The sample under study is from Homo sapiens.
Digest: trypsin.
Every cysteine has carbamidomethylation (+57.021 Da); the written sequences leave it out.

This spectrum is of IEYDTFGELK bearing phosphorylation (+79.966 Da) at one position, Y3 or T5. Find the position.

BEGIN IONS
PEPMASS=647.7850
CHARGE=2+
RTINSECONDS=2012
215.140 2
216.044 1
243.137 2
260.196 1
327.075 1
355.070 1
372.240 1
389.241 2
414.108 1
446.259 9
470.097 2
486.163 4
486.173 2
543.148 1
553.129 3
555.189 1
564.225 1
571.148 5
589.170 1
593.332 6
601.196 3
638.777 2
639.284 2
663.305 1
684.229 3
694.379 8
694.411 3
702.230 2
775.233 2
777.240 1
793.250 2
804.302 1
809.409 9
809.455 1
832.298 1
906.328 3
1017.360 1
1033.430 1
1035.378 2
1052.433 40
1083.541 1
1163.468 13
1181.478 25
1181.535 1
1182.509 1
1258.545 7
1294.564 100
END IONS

IEY[+79.9663]DTFGELK, modified at Y3. A modification at Y3 accounts for b3 at 486.163, y6 at 694.379 and y7 at 809.409, whereas one at T5 does not.

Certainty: confident
Fragment annotation:
a2	215.140
imm Y(ph)	216.044
b2	243.137
y2	260.196
y3	389.241
y4	446.259
b3	486.163
y5	593.332
b4	601.196
precursor-H2O++	638.777
precursor-H2O++ iso1	639.284
b5-H2O	684.229
y6	694.379
b5	702.230
y7	809.409
b7	906.328
b8-H2O	1017.360
b8	1035.378
y8	1052.433
y9-H2O	1163.468
y9	1181.478
precursor	1294.564